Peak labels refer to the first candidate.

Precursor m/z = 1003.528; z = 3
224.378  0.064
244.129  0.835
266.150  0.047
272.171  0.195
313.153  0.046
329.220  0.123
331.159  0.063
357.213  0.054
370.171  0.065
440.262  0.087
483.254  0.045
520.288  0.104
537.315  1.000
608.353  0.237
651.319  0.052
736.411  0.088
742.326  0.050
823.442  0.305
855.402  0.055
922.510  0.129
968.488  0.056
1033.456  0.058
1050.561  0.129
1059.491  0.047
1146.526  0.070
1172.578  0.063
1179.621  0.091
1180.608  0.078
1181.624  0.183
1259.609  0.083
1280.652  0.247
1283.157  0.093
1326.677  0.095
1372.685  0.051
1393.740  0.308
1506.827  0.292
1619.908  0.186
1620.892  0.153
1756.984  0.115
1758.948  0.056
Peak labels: 272.171: y2 +PR, 440.262: y4 +PA, 537.315: y5 +P, 608.353: y6 +A, 736.411: y7 +Q, 823.442: y8 +S, 922.510: y9 +V, 1050.561: y10 +Q, 1179.621: y11 +E, 1280.652: y12 +T, 1393.740: y13 +L, 1506.827: y14 +I, 1619.908: y15 +L, 1756.984: y16 +H, 1283.157: y25(2+), 1326.677: y26(2+) +S, 244.129: b3 +TAA, 357.213: b4 +I, 520.288: y5-NH3, 483.254: b6-H2O, 329.220: a4, 266.150: int(APP)
Hits:
  TAAISGFGFGGTNAHLILTEQVSQAPPAPR - confident, 99%
Modifications: none; Theoretical neutral mass: 3007.5516 Da; Matched intensity: 79%; Backbone bonds with an ion: 17 of 29; Precursor neutral mass: 3007.562 Da; Order not fixed by the main ion series: T1-A3, G6-A14, P27-A28, P29-R30

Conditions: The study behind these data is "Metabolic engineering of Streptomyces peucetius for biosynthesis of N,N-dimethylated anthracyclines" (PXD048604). Sample source (organism): Streptomyces peucetius subsp. caesius. Enzymatic digestion was performed using trypsin. Instrument used: Q Exactive HF. Fragmentation used: HCD.